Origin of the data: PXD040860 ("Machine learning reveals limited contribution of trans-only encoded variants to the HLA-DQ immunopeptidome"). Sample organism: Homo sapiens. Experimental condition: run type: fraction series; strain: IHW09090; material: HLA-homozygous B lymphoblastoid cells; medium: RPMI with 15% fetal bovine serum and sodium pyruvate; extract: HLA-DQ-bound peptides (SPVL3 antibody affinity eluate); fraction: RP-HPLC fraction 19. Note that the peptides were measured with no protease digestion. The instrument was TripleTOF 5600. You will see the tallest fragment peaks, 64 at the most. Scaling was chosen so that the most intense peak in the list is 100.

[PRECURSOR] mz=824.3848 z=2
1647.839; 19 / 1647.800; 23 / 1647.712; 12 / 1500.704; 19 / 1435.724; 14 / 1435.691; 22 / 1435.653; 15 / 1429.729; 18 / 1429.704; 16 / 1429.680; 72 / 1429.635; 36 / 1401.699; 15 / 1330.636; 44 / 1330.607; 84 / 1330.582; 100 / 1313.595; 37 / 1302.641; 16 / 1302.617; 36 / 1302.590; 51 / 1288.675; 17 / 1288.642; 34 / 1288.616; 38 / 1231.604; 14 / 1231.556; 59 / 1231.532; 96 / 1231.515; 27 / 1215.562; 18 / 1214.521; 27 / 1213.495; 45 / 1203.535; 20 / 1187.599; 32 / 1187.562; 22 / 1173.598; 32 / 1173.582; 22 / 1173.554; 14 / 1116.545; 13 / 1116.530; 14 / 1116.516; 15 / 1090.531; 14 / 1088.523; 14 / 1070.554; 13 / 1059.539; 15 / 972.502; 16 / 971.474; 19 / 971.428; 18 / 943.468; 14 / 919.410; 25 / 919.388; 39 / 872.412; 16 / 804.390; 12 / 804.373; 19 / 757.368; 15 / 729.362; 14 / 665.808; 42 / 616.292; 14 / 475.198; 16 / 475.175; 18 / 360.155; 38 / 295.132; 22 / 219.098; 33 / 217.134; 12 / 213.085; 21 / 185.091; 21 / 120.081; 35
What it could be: {"DPFDNSSRPSQVVAE": "firm, 99%"}
Elemental formula: C69H106N20O27; Error: +0.9 ppm; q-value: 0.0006; Observed mass: 1646.755 Da; Order taken from the database: D1-P2, S7-R8, P9-Q11
Peak identities: 120.081 immonium F | 185.091 a2 | 213.085 b2 | 219.098 y2 | 360.155 b3 | 475.175 b4 | 665.808 b12 2+ | 919.388 b8 | 972.502 y9 | 1059.539 y10 | 1173.582 y11 | 1203.535 a11 | 1214.521 b11-NH3 | 1231.532 b11 | 1288.616 y12 | 1313.595 b12-NH3 | 1330.607 b12 | 1429.680 b13 | 1435.691 y13 | 1500.704 b14